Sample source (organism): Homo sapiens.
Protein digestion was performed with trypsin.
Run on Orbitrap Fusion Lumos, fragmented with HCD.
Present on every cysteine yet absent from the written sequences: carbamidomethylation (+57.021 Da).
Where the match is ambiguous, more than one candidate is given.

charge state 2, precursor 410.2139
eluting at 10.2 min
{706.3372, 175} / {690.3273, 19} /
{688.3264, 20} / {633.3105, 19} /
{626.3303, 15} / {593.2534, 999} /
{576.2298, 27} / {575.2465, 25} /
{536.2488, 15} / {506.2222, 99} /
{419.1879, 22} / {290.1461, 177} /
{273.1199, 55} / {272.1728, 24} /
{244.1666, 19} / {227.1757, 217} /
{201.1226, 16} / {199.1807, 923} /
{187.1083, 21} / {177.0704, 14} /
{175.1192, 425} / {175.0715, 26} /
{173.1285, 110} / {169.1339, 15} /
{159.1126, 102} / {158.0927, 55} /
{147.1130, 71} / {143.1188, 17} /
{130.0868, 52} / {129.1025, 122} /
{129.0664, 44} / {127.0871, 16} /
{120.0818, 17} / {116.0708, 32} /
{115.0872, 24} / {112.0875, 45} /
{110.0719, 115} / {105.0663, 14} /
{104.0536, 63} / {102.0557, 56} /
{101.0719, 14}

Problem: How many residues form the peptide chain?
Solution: Peptide length = 7 residues.

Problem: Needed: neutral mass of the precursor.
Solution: Take the m/z, subtract 1.00728, multiply what remains by 2, and you get 818.413 Da.

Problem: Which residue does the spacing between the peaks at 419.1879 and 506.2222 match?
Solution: It works out to 87.0343, which fits serine (S) (residue mass 87.0320).

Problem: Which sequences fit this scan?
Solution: LLSSEDR, probability 0.99

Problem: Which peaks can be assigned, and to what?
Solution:
ion	m/z
imm(E)	102.06
imm(R-NH3)	112.09
y1-NH3+	158.09
int LS-CO	173.13
int SS	175.07
y1+	175.12
a2+	199.18
int LS	201.12
b2+	227.18
y2-NH3+	273.12
y2+	290.15
y3+	419.19
y4+	506.22
y5-H2O+	575.25
y5-NH3+	576.23
y5+	593.25
y6-H2O+	688.33
y6+	706.34